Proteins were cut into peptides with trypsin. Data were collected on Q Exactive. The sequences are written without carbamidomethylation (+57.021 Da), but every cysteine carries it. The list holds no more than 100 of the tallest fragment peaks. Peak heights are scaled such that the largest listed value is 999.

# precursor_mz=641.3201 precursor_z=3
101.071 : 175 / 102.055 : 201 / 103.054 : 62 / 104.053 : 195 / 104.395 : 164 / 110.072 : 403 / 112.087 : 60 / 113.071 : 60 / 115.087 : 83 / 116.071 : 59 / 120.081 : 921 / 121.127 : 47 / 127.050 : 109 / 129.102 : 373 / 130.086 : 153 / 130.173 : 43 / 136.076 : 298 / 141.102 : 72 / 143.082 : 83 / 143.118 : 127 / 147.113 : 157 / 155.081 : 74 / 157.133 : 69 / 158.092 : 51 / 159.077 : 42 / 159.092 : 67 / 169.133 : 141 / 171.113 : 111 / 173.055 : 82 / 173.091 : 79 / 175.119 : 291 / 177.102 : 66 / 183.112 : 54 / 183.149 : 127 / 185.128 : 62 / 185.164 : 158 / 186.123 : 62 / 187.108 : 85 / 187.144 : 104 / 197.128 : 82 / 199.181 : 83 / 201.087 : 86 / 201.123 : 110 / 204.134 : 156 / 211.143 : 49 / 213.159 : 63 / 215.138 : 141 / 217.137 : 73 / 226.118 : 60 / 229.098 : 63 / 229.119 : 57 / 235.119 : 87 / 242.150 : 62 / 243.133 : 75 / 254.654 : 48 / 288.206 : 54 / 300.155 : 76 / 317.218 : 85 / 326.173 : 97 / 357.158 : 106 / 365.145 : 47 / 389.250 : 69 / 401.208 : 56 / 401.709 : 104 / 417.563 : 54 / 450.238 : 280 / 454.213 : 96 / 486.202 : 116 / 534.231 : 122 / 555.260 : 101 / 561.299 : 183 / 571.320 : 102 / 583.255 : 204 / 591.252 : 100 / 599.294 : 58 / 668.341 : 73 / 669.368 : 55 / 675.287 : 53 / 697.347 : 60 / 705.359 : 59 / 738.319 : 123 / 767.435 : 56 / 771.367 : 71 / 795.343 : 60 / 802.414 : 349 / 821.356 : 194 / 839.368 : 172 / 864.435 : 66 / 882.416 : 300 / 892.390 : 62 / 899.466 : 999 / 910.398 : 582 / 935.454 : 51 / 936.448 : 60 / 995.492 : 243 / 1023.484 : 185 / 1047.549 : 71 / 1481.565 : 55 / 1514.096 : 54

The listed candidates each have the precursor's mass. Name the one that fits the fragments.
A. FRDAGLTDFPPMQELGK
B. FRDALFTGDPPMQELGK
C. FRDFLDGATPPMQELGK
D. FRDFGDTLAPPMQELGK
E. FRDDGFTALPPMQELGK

Best fit: E

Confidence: 0.99
Fragment annotation: 147.113 y_1, 204.134 y_2, 317.218 y_3, 705.359 y_6, 802.414 y_7, 401.709 y_7^2, 899.466 y_8, 450.238 y_8^2, 534.231 b_4, 591.252 b_5, 738.319 b_6, 839.368 b_7, 910.398 b_8, 1023.484 b_9, 129.102 y_1-H2O, 130.086 y_1-NH3, 186.123 y_2-H2O, 187.108 y_2-NH3, 821.356 b_7-H2O, 892.390 b_8-H2O, 995.492 a_9, 300.155 ELG internal, 357.158 PMQ internal, 454.213 PPMQ internal, 486.202 PMQE internal, 583.255 PPMQE internal, 101.071 imm(Q), 102.055 imm(E), 104.053 imm(M), 112.087 imm(R-NH3), 120.081 imm(F)